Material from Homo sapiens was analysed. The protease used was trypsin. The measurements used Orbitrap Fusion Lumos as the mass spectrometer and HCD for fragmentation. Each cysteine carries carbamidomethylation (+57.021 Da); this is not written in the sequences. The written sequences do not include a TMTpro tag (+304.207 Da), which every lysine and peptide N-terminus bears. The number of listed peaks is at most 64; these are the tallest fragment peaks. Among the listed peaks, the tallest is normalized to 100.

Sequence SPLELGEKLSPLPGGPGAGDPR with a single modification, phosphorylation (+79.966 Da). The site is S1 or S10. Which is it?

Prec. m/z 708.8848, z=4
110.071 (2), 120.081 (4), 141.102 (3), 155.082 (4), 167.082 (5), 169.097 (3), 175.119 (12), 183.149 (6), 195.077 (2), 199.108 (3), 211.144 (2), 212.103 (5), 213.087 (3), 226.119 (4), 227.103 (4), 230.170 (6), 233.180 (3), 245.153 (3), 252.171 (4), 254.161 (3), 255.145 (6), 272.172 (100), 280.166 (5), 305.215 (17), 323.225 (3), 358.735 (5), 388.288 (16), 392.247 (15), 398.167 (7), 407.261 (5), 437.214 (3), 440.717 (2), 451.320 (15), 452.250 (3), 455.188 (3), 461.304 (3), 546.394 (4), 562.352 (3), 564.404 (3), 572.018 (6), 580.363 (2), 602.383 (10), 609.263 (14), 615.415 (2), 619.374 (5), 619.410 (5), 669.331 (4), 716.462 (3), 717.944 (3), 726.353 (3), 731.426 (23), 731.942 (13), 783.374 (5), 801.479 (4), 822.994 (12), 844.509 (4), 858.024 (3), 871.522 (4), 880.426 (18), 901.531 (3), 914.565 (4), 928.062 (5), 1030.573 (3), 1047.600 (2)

Modification at S10 explains b1 at 392.247, b4 at 731.426 and b8++ at 731.942; modification at S1 does not. So it is S10: SPLELGEKLS[Phospho]PLPGGPGAGDPR.

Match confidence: very high, 99%
Annotation:
mz,ion
272.172,y2
731.426,b4
880.426,y10
305.215,intact tag
392.247,b1
731.942,b8++
175.119,y1
822.994,b10-H3PO4++
602.383,b3
398.167,internal PGAGD
255.145,y2-NH3
183.149,internal PL-CO
212.103,internal PGG
619.374,internal GEK
783.374,y9
928.062,b12-H3PO4++
226.119,internal PGA
155.082,internal PG
871.522,b11-H3PO4++
844.509,b5
669.331,y7
546.394,internal KL
901.531,b6
1030.573,b7
562.352,internal EK
437.214,internal PGGPGA
254.161,y2-H2O
726.353,y8
461.304,a2
213.087,internal DP
440.717,y10++
211.144,internal PL